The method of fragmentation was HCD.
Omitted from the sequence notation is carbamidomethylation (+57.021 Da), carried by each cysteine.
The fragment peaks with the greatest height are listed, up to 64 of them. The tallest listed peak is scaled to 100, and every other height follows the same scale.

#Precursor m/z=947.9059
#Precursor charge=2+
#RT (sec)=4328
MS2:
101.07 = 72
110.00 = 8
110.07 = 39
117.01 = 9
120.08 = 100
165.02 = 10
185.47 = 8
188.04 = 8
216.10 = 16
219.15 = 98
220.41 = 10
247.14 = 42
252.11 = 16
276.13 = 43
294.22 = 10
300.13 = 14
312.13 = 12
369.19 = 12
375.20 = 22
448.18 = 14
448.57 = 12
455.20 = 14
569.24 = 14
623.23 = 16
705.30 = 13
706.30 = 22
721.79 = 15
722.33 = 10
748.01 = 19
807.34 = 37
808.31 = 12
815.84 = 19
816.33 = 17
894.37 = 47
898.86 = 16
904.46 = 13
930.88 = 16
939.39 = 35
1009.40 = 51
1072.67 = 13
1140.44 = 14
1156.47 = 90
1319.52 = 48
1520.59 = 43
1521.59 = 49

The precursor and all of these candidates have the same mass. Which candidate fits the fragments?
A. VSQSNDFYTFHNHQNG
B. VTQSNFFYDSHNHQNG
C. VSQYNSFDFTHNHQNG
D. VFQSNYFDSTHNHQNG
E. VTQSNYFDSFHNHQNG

D, that is, VFQSNYFDSTHNHQNG. Compare the matched b and y ions: 3 for A, 3 for B, 4 for C, 11 for D and 3 for E.

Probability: 99%
Peak assignments: 101.07 is imm(Q), 110.07 is imm(H), 120.08 is imm(F), 216.10 is int QS, 219.15 is a2, 247.14 is b2, 252.11 is int HN, 276.13 is int FQ, 300.13 is y3-H2O, 375.20 is b3, 455.20 is y4, 569.24 is y5, 706.30 is y6, 722.33 is b6-NH3, 807.34 is y7, 815.84 is y14-H2O^2, 816.33 is y14-NH3^2, 894.37 is y8, 939.39 is parent-NH3^2, 1009.40 is y9, 1156.47 is y10, 1319.52 is y11, 1520.59 is y13, 1521.59 is y13 M+1